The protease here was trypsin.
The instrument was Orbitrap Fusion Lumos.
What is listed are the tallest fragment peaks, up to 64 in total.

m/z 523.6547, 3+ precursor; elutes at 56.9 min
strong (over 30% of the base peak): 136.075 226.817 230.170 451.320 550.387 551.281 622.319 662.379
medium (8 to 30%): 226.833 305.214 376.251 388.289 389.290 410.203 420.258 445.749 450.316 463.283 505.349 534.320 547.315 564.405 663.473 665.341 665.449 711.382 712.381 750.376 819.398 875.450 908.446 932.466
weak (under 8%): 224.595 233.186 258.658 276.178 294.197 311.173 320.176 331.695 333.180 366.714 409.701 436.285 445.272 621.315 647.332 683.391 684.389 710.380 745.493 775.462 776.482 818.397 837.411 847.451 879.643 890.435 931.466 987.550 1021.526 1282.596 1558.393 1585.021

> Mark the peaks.
y1 +K[+304.2071]: 451.320
y2 +I: 564.405
y3 +T: 665.449
b1 +[+304.2071]-A: 376.251
b2 +S: 463.283
b3 +A: 534.320
b4 +Q: 662.379
b5 +L: 775.462
y4-H2O: 776.482
b2-H2O: 445.272
b7-H2O: 987.550
whole tag: 305.214

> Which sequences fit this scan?
#1 [+304.2071]-ASAQLETIK[+304.2071] | 99%

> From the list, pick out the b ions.
b1, b2, b3, b4 and b5.

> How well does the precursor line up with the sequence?
Theoretical m/z = 523.6550, thus error = -0.5 ppm.